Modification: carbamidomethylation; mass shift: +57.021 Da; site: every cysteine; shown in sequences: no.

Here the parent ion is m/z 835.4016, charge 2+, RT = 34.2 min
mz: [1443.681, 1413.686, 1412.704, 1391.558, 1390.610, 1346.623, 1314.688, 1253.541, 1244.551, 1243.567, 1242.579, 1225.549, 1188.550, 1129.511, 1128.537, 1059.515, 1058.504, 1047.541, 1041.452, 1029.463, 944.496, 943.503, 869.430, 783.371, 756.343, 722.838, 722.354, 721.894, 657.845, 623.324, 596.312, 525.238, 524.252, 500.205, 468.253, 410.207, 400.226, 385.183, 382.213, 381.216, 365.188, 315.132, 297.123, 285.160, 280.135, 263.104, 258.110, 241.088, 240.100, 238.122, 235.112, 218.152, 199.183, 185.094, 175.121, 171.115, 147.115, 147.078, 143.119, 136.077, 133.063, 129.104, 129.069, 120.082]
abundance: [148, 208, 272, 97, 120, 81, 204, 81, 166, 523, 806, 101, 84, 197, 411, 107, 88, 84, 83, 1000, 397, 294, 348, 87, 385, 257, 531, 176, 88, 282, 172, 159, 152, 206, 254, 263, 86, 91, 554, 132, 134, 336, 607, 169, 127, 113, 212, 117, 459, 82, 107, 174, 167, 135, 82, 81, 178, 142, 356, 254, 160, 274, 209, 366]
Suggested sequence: EQGINVCLCQSYAK
Conf.: 99%
Other candidates: none close
Modified residues: only the fixed ones
Elemental formula: C69H112N20O24S2
Calculated mass: 1668.7600 Da
Intensity explained: 54%
Backbone bonds with an ion: 12 of 13
Taxon: Homo sapiens
Neutral mass: 1668.789 Da
Cleavage: one end was not made by the enzyme
Peak labels:
- y1+, 147.12
- y2+, 218.15
- y3+, 381.22
- y4+, 468.25
- y5+, 596.31
- y6+, 756.34
- y7+, 869.43
- y8+, 1029.46
- y9+, 1128.54
- y10+, 1242.58
- y12+, 1412.70
- b2+, 258.11
- b3+, 315.13
- y1-H2O+, 129.10
- y10-NH3+, 1225.55
- b2-H2O+, 240.10
- b2-NH3+, 241.09
- b3-H2O+, 297.12
- b4-H2O+, 410.21
- b5-H2O+, 524.25
- b5-NH3+, 525.24
- b6-H2O+, 623.32
- internal GI-CO, 143.12
- internal GI, 171.12
- internal YA, 235.11
- internal GIN, 285.16
- imm Y, 136.08

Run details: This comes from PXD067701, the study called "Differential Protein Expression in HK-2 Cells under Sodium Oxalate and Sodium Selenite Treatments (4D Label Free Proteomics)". The sample material stems from Homo sapiens. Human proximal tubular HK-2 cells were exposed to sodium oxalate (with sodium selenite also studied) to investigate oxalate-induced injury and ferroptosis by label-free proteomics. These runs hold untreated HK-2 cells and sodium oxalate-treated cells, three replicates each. Digest: trypsin. Fragmentation: HCD; instrument: Q Exactive.